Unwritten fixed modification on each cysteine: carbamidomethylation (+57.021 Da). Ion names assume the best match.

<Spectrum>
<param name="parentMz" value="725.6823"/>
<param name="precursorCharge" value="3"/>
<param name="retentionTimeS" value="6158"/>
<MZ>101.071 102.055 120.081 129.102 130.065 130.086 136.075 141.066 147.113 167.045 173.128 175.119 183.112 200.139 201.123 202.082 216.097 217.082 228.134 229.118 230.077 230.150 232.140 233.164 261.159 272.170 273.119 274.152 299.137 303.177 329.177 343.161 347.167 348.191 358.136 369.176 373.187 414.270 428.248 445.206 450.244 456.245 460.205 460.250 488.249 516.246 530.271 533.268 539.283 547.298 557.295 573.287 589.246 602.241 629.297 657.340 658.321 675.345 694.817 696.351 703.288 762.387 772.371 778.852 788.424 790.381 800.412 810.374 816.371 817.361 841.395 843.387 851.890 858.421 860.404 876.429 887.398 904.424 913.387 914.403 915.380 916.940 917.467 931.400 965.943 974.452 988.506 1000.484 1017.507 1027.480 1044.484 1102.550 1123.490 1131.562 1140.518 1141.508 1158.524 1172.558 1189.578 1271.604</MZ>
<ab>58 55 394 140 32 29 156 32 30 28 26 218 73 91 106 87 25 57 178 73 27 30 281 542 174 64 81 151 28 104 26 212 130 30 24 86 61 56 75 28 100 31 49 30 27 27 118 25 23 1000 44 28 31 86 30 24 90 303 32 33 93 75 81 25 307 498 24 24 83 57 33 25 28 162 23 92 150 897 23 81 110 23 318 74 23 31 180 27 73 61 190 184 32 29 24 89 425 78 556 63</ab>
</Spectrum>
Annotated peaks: 101.071 imm. Q | 102.055 imm. E | 120.081 imm. F | 175.119 y1 | 200.139 a3 | 201.123 int. LD-CO | 202.082 int. NS(+27.99)-CO | 228.134 b3 | 229.118 int. LD | 230.077 int. NS(+27.99) | 230.150 int. TK | 274.152 y4++ | 303.177 y2 | 343.161 b4 | 358.136 int. NS(+27.99)Q | 373.187 int. QPF | 428.248 a5 | 450.244 y3 | 456.245 b5 | 460.205 int. TKDD | 530.271 y4-NH3 | 539.283 b6-H2O | 547.298 y4 | 557.295 b6 | 772.371 y6-H2O | 790.381 y6 | 800.412 b8 | 851.890 y14-NH3++ | 860.404 y14++ | 887.398 y7-NH3 | 904.424 y7 | 916.940 y15++ | 965.943 y16-NH3++ | 974.452 y16++ | 1000.484 y8-NH3 | 1017.507 y8 | 1044.484 b10 | 1140.518 b11-H2O | 1141.508 b11-NH3 | 1158.524 b11 | 1271.604 b12
Candidate: GGLDLTKDDENINS(+27.99)QPFQR
Match probability: 90%
Elemental formula: C91H143N27O35
Matched intensity: 52%
Backbone bonds with an ion: 13 of 18
Stretches of unproven order: G1-L3, K7-D8, D9-E10, S14-Q15

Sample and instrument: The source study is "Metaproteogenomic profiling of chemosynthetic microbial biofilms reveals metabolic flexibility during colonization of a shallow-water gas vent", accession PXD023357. Recorded for this sample: organism: microbial mat metagenome (Epsilon- and Gammaproteobacteria); material: filamentous microbial biofilm; setting: shallow-water marine gas vent, about 3 m depth; extract: total protein, Laemmli buffer and urea, in-gel trypsin digest; method: label-free nanoLC-MS/MS, C18, Q Exactive HF, data-dependent acquisition. Proteins were proteolysed with trypsin.